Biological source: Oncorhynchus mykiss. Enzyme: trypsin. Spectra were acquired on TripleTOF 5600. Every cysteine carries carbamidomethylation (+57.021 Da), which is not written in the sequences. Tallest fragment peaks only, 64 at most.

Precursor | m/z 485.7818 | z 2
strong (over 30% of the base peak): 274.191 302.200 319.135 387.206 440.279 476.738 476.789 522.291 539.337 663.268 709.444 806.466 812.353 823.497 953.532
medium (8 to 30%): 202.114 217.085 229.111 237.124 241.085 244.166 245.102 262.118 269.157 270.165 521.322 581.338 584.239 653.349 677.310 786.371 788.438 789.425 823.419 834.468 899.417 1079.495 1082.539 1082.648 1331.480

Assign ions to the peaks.
y3 +HRK 440.279; y4 +V 539.337; y6 +GL 709.444; y7 +N 823.497; b2 +FN 262.118; b3 +G 319.135; y7-NH3 806.466

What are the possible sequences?
FNGLVHRK
Reliability: almost certain, 99%
Runners-up: none in contention